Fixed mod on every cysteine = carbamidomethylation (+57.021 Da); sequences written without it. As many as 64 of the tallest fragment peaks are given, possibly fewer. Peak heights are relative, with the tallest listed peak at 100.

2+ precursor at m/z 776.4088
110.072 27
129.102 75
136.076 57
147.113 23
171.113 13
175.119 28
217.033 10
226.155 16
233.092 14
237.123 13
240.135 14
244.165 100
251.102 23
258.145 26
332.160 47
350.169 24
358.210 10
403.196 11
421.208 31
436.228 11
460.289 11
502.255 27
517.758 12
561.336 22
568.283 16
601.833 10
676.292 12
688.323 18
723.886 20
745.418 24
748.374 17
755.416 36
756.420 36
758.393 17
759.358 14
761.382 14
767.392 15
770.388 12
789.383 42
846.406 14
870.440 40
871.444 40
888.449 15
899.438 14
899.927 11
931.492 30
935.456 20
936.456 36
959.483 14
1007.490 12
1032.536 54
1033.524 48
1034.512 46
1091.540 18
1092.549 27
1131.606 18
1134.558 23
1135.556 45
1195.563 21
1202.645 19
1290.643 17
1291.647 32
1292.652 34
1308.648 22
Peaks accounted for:
- 147.11: y1
- 244.17: y2
- 931.49: y8
- 1032.54: y9
- 1131.61: y10
- 1202.65: y11
- 251.10: b2
- 350.17: b3
- 421.21: b4
- 1195.56: b11
- 1308.65: b12
- 129.10: y1-18
- 226.16: y2-18
- 233.09: b2-18
- 332.16: b3-18
- 403.20: b4-18
- 846.41: b8-18
- 1290.64: b12-18
- 240.14: SVA-18 internal
- 258.15: SVA internal
- 110.07: immonium H
- 136.08: immonium Y
Sequence: YSVAVTWGGHHIPK (99%)
Elemental formula: C73H106N20O18 | Precursor error: +2.4 ppm | Share of listed intensity explained: 42% | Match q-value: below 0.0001 | Precursor neutral mass: 1550.803 Da

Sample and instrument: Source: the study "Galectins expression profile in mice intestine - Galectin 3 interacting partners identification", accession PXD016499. In terms of species, the sample is from Mus musculus. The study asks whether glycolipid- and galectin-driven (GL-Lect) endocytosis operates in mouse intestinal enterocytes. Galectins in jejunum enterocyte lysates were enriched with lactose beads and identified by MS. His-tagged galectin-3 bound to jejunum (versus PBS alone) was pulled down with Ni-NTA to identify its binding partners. Sample details: strain: C57BL/6; material: jejunum enterocytes. The digest was prepared with trypsin. For these spectra the fragmentation method was HCD.